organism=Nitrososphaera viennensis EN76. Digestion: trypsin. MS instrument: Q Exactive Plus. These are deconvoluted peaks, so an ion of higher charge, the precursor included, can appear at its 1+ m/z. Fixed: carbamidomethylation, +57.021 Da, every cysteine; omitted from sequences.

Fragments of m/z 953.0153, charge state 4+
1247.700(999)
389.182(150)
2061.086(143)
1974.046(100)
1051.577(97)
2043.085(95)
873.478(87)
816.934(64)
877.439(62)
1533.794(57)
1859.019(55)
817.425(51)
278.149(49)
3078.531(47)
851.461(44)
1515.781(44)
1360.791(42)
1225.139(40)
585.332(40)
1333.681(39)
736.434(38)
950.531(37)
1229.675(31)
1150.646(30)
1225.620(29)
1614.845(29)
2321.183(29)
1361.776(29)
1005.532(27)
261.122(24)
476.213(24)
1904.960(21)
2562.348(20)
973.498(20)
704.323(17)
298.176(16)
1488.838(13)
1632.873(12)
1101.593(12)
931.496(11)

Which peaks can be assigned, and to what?
m/z 1247.700: y11
m/z 389.182: internal PYQ
m/z 2061.086: b18
m/z 1974.046: b17
m/z 1051.577: y9
m/z 2043.085: b18-H2O
m/z 873.478: b15++
m/z 816.934: b14++
m/z 877.439: b7
m/z 1533.794: b13
m/z 1859.019: b16
m/z 851.461: y7
m/z 1515.781: b13-H2O
m/z 1360.791: y12
m/z 1225.139: b21++
m/z 585.332: b5
m/z 1333.681: b11
m/z 736.434: y6
m/z 950.531: y8
m/z 1229.675: y11-H2O
m/z 1150.646: y10
m/z 1614.845: b14-H2O
m/z 2321.183: b20
m/z 1005.532: b8
m/z 261.122: internal PY
m/z 476.213: internal SPYQ
m/z 2562.348: b22
m/z 298.176: internal PVT
m/z 1488.838: y13
m/z 1632.873: b14

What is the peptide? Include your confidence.
ITRVDYEKQEATVVLLDSPYQIPVTVDANYLKK, very strong, 99%

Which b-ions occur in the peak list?
b5, b7, b8, b11, b13, b14, b15, b16, b17, b18, b20, b21 and b22.

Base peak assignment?
The ion at m/z 1247.700 is y11, corresponding to the last 11 residues (PVTVDANYLKK), charge 1+.

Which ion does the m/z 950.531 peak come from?
m/z 950.531 is y8: the last 8 residues (VDANYLKK), charge 1+.